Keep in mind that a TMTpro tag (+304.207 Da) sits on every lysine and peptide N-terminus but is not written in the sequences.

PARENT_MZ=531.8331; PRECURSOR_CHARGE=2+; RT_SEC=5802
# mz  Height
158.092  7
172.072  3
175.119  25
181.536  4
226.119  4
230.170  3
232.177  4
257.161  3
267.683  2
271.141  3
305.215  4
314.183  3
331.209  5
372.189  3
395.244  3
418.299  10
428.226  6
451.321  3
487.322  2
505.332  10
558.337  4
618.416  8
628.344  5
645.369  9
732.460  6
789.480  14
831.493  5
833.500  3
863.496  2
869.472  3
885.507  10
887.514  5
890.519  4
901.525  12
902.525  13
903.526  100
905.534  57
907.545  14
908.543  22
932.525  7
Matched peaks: y1 +R = 175.119, y3 +GV = 331.209, y5 +LN = 558.337, y6 +S = 645.369, b1 +L = 418.299, b2 +S = 505.332, b3 +L = 618.416, b4 +N = 732.460, b5 +G = 789.480, y1-NH3 = 158.092, y2-NH3 = 257.161, y3-NH3 = 314.183, y4-NH3 = 428.226, y6-NH3 = 628.344, b2-H2O = 487.322, internal NGV = 271.141, internal SLNG = 372.189, whole tag = 305.215
Best hit: LSLNGVR
Match confidence: 99%
PTMs: only the fixed ones | Molecular formula: C40[13C]7H84N12[15N]2O13 | Theoretical neutral mass: 1061.6518 Da | Precursor error: -0.1 ppm | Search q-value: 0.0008

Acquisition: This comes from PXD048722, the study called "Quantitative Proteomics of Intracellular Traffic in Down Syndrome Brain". Taxonomy: Mus musculus. Sample details: strain: Ts65Dn x B6C3F1 offspring; material: cerebral cortex synaptic fraction; extract: Triton-insoluble synaptic fraction. Digestion was done with trypsin. What were the spectra measured on? Orbitrap Fusion.